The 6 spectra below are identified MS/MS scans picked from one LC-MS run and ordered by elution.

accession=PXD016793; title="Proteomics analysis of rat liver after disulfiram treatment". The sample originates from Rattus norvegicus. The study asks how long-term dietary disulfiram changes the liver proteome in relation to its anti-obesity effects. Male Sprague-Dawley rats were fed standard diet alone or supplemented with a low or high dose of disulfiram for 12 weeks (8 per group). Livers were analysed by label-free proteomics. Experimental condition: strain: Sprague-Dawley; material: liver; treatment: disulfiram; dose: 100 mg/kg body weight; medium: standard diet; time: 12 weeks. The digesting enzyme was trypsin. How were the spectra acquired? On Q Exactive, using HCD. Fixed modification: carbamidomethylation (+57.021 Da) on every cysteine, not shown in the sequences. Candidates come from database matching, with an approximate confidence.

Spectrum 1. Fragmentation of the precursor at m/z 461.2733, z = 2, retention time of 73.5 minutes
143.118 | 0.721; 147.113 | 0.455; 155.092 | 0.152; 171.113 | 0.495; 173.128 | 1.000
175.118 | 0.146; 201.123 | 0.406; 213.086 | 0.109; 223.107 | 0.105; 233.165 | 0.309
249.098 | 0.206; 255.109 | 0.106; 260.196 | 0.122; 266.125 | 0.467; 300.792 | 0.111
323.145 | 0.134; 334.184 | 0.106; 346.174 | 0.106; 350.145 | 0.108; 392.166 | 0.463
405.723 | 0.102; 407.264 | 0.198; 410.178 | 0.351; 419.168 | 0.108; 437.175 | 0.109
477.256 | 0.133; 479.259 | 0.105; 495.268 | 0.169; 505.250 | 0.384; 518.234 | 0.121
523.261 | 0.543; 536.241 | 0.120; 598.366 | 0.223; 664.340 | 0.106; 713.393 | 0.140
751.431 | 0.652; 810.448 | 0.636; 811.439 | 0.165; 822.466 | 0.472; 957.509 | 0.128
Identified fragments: y1 147.113 | y2 260.196 | y3 407.264 | y7 751.431 | y8 822.466 | b2 171.113 | a2 143.118
Putative peptide: VAGTSVFLK
Est. probability: 98%
Runners-up: none
Bonds covered: 5 of 8
Species: Rattus norvegicus
Looks chimeric with: HQGSLYSLFPDHSVKK, charge 4, m/z 461.49; its peaks: b2 266.125 | b3 323.145 | b4 410.178 | b5 523.261 | y5 598.366 | y6 713.393 | y7 810.448 | y8 957.509

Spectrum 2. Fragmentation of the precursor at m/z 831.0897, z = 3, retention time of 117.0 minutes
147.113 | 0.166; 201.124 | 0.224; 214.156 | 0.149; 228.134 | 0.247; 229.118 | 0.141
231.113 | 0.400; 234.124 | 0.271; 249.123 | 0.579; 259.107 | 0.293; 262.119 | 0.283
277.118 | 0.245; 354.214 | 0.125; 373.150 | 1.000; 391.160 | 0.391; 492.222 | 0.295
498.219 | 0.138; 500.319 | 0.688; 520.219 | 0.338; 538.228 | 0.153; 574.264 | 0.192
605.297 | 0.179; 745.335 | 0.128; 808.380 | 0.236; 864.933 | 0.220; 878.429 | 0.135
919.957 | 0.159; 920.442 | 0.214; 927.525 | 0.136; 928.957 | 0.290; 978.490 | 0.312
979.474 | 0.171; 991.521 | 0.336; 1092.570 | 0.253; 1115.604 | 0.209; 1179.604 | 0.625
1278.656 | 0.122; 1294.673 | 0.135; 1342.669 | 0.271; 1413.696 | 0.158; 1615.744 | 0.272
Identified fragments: y1 147.113 | y5 605.297 | y8 878.429 | y9 979.474 | b2 229.118 | b12 1294.673 | y22-H2O^2 1179.604 | a2 201.124
Putative peptide: DLLNGVKPQDVDFATTATPTEMK
Est. probability: 90%
Runners-up: none
Bonds covered: 6 of 22
Looks chimeric with: EFNFVQLSDAYSTGSSLM(ox)PQKK, charge 3, m/z 831.74; its peaks: b2 277.118 | b3 391.160 | y4 500.319 | b4 538.228 | y9 991.521 | y10 1092.570 | y12 1342.669 | y13 1413.696

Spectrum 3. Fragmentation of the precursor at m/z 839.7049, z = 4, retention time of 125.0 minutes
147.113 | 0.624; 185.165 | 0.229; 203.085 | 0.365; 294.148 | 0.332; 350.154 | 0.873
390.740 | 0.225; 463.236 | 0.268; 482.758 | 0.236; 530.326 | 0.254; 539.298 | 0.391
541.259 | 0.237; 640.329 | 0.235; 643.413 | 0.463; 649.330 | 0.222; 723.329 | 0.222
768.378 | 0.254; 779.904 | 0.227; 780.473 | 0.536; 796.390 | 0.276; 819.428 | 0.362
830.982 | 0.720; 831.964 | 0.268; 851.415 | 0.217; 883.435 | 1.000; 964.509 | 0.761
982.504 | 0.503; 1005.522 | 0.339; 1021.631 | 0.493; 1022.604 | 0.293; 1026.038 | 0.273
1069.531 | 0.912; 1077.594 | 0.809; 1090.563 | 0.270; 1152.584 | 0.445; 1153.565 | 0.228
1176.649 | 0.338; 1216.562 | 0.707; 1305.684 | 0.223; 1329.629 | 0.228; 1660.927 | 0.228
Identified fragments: y1 147.113 | y5 530.326 | y6 643.413 | y7 780.473 | y7^2 390.740 | y10 1021.631 | y16 1660.927 | y16^2 830.982 | y20^2 1026.038 | y21^2 1090.563 | b7 851.415 | b8 964.509 | b8^2 482.758 | b9 1077.594 | b9^2 539.298 | b10 1176.649 | b11 1305.684 | internal PKDEA 541.259 | internal PKDEAV 640.329
Putative peptide: KLHDEDLLLVEGM(ox)SVPKDEAVGALHLIQAAK
Est. probability: 90%
Runners-up: none
Bonds covered: 11 of 30
Species: Rattus norvegicus

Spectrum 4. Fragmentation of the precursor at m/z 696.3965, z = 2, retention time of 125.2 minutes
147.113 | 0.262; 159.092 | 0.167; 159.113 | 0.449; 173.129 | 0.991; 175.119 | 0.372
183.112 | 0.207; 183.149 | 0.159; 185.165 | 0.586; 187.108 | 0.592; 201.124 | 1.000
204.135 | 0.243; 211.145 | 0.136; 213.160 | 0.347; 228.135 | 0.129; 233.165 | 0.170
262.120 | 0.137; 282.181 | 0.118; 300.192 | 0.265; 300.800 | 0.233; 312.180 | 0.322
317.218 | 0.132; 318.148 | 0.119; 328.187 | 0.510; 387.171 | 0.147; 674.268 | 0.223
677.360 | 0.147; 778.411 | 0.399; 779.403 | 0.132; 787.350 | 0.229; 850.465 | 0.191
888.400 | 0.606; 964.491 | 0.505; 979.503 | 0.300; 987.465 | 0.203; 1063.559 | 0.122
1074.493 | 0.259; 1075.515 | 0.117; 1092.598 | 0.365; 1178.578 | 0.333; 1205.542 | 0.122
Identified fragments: y1 147.113 | y7 850.465 | y8 979.503 | y9 1092.598 | b2 201.124 | b3 300.192 | b2-H2O 183.112 | b3-H2O 282.181 | a2 173.129
Putative peptide: SLVLETNLEVFK
Est. probability: 90%
Runners-up: none
Bonds covered: 5 of 11
Species: Rattus norvegicus

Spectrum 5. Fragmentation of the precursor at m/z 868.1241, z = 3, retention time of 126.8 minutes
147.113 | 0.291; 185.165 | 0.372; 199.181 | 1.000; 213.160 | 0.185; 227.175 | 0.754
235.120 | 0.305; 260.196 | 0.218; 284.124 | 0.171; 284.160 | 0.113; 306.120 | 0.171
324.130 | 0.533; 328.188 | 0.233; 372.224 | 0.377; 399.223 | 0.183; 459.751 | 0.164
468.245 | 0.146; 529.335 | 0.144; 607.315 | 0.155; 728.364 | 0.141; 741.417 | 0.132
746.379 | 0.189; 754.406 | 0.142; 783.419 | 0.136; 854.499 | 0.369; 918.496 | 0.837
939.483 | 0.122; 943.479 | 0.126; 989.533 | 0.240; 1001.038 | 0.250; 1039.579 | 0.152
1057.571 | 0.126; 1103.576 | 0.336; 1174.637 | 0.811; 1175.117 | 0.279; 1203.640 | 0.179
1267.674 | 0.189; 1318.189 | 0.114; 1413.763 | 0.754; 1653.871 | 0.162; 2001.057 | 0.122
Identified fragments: y1 147.113 | y5 607.315 | y8 918.496 | y8^2 459.751 | y9 989.533 | y10 1103.576 | b2 213.160 | b3 328.188 | b4 399.223 | b7 746.379 | y8-CH4SO 854.499 | y10-CH4SO 1039.579 | b5-H2O 468.245 | b7-H2O 728.364 | a2 185.165 | internal PSV 284.160
Putative peptide: VIDASIM(ox)PSVVSGNLNAPTIM(ox)IAEK
Est. probability: 90%
Runners-up: none
Bonds covered: 9 of 24

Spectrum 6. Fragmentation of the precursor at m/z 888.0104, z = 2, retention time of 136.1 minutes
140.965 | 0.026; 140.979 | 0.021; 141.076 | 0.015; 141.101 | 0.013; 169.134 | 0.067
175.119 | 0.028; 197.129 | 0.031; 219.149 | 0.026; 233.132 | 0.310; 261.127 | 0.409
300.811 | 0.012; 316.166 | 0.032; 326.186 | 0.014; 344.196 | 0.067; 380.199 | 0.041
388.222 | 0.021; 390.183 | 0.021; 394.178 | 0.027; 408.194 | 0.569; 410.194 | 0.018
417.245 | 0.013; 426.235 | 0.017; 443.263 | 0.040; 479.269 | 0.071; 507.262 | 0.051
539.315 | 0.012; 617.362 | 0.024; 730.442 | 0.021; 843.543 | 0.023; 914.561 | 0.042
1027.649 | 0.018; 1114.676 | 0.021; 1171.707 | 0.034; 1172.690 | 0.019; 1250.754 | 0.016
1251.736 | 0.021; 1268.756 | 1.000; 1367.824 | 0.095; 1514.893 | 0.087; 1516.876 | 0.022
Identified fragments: y1 175.119 | y3 417.245 | y5 617.362 | y6 730.442 | y8 914.561 | y9 1027.649 | y10 1114.676 | y11 1171.707 | y12 1268.756 | y13 1367.824 | y14 1514.893 | b2 261.127 | b3 408.194 | b4 507.262 | y12-H2O 1250.754 | y12-NH3 1251.736 | b2-CH4SO 197.129 | b3-CH4SO 344.196 | b3-H2O 390.183 | b4-CH4SO 443.263 | a2 233.132 | a3 380.199 | a4 479.269 | internal PGSIA 426.235 | internal PGSIAL 539.315
Putative peptide: M(ox)IFVPGSIALLTVLER
Est. probability: 99%
Runners-up: none
Bonds covered: 11 of 15
Species: Rattus norvegicus